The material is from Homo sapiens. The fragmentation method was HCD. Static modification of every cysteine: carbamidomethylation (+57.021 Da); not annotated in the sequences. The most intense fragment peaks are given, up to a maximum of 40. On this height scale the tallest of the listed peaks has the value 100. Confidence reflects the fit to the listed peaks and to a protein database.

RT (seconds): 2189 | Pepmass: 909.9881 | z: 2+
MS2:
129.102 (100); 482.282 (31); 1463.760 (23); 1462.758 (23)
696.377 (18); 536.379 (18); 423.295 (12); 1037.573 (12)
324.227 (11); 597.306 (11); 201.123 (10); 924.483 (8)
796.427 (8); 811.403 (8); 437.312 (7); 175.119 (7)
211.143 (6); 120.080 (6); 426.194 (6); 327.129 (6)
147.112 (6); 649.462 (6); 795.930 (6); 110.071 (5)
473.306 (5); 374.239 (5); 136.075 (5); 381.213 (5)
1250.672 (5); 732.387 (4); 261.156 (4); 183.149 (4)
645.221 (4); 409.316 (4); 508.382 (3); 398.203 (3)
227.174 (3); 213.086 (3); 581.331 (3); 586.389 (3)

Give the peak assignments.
{"110.071": "imm(H)", "175.119": "y(1)", "201.123": "a(2)", "327.129": "internal PDN", "426.194": "internal PDNV", "482.282": "y(4)", "597.306": "y(5)", "696.377": "y(6)", "795.930": "y(14)^2", "796.427": "y(14)^2+i", "811.403": "y(7)", "924.483": "y(8)", "1037.573": "y(9)", "1250.672": "y(11)", "1462.758": "y(13)", "1463.760": "y(13)+i"}

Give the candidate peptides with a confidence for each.
DIKPDNVLLDVN[+0.9840]GHIR
Certainty: almost certain